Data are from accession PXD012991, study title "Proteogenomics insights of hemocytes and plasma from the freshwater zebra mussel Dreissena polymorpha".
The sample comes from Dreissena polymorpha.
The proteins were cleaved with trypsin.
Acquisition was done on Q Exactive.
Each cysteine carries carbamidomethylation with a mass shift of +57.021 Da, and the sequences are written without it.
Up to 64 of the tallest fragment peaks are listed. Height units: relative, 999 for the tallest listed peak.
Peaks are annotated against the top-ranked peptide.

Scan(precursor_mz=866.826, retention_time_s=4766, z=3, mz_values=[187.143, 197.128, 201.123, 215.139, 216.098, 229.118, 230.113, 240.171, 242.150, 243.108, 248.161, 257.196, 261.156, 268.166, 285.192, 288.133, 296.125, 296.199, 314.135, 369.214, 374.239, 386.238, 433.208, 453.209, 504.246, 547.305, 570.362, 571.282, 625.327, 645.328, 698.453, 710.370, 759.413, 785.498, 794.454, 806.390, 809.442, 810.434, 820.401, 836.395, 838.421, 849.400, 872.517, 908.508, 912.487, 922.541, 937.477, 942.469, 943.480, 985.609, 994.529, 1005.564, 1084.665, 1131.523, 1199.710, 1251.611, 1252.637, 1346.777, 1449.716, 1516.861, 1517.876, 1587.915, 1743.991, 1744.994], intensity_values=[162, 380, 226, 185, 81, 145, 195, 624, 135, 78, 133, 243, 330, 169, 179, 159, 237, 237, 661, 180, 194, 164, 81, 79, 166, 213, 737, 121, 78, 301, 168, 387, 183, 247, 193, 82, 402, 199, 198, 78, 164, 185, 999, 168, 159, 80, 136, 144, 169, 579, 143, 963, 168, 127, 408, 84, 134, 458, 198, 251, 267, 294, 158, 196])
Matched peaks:
* 187.143 = internal-LT-CO
* 197.128 = internal-PV
* 201.123 = internal-LS
* 215.139 = internal-LT
* 230.113 = internal-TQ
* 242.150 = internal-AGL
* 243.108 = internal-QN
* 257.196 = a2
* 261.156 = y2
* 268.166 = b2-NH3
* 285.192 = b2
* 369.214 = b3-NH3
* 374.239 = y3
* 386.238 = b3
* 433.208 = internal-GLFD
* 570.362 = y5
* 625.327 = b5-NH3
* 698.453 = y6
* 785.498 = y7
* 794.454 = y15++
* 872.517 = y8
* 912.487 = b8
* 985.609 = y9
* 994.529 = b9-NH3
* 1084.665 = y10
* 1199.710 = y11
* 1346.777 = y12
* 1516.861 = y14
* 1517.876 = y14 13C
* 1587.915 = y15
* 1743.991 = y17
* 1744.994 = y17 13C
Possible sequences: {"K[Carbamyl]LTQQNVGVAGLFDVLSSKPVLNK": "65%", "[Carbamyl]-KLTQQNVGVAGLFDVLSSKPVLNK": "25%"}
Source protein: Acid ceramidase (DPMN_108681, A0A9D4K9A5)
Protein's organism: Dreissena polymorpha